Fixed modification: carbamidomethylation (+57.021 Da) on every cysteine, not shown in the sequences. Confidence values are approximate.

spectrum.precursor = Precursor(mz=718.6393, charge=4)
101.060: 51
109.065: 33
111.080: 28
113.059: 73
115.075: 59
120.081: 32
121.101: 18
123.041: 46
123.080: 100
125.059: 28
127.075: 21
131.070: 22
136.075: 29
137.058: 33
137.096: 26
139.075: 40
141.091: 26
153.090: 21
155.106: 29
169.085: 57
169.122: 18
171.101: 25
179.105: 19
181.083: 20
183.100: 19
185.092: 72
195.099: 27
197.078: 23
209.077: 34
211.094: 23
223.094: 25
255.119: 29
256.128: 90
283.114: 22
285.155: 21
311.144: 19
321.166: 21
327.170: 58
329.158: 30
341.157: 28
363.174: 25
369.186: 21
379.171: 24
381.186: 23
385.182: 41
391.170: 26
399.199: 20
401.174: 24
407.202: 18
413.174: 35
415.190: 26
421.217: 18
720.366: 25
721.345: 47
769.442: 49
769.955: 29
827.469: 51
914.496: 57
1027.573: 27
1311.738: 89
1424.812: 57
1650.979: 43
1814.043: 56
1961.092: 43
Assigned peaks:
256.128	b3
1311.738	y12
185.092	b2
327.170	b4
914.496	y8
1424.812	y13
1814.043	y16
827.469	y7
769.442	y14^2
1961.092	y17
1650.979	y15
385.182	internal QQQ
120.081	imm. F
136.075	imm. Y
1027.573	y9
285.155	internal LGN
Peptide candidates: {"[Acetyl]-AAAAAEQQQFYLLLGNLLSPDNVVRK": 0.90}
PTMs: acetylation on the N-terminus
Chemical formula: C129H207N35O39
Error: -0.3 ppm
Backbone bonds with an ion: 12 of 25
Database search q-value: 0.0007
Stretches of unproven order: A1-A2, A5-Q9, G15-L17, P20-K26

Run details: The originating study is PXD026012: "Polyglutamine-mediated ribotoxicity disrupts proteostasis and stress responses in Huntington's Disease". The study's record names Homo sapiens and Mus musculus. Polysome or detergent-resistant aggregate proteins precipitated with methanol-chloroform, reduced, alkylated and trypsin digested in urea. Peptides were separated by nanoLC on a C18 EASY-Spray column and analysed by data-dependent MS/MS on a Q Exactive Plus or Orbitrap Elite. Sample conditions: method: HCD, Orbitrap MS/MS peak list (MaxQuant). Protease: trypsin. Fragment peaks have been charge-reduced to 1+ wherever their charge could be determined.